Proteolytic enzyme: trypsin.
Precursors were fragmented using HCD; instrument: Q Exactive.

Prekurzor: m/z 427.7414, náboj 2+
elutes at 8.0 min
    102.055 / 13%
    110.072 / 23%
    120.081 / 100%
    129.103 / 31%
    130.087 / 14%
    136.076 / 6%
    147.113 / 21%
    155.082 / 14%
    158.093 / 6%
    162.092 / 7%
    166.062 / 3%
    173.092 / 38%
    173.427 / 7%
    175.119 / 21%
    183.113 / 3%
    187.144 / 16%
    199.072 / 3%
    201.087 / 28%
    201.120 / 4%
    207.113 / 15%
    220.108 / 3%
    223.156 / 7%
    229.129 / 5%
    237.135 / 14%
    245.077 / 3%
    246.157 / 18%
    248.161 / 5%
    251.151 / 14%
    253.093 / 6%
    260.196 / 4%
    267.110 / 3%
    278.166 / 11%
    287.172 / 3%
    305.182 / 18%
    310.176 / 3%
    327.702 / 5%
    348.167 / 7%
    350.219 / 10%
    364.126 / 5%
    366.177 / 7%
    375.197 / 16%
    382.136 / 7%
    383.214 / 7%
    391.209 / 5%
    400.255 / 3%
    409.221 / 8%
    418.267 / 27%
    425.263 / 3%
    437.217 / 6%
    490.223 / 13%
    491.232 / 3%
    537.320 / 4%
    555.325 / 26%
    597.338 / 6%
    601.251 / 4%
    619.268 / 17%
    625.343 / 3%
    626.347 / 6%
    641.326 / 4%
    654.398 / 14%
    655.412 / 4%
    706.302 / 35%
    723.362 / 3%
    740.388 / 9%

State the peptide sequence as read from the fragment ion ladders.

The neutral mass calculated from the precursor m/z 427.7414 and charge 2+ is 853.468 Da.

y series read C-terminus first; origin at water plus a proton (19.018):
y1 147.113: +128.095 = K
y2 248.161: +101.048 = T
y3 305.182: +57.021 = G
y4 418.267: +113.085 = L/I
y5 555.325: +137.058 = H
y6 654.398: +99.073 = V
Subtracting the last y ion from MH+: 200.08 = possibly A + E (order not shown)

Stepping through the b ions from the N-terminus, beginning from a proton (1.007):
b2 201.087: +200.080 = possibly A + E (order not shown)
b4 437.217: +236.130 = possibly H + V (order not shown)

What the steps support is [200.080 Da]VHLGTK; they leave the rest open. I and L are not distinguished.

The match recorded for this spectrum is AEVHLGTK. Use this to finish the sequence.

The gap of 200.080 is AE, calculated 200.080.
The whole peptide comes to 853.466 Da, against 853.468 measured.

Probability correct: 99%
Identified fragments:
* 173.092 = a2
* 129.103 = y1-18
* 201.087 = b2
* 418.267 = y4
* 555.325 = y5
* 110.072 = imm. H
* 147.113 = y1
* 305.182 = y3
* 654.398 = y6
* 130.087 = y1-17
* 102.055 = imm. E
* 278.166 = y5(2+)
* 350.219 = int. VHL
* 409.221 = a4
* 348.167 = int. EVH-18
* 366.177 = int. EVH
* 383.214 = y7-18(2+)
* 437.217 = b4
* 327.702 = y6(2+)
* 248.161 = y2
* 537.320 = y5-18
* 400.255 = y4-18
* 287.172 = y3-18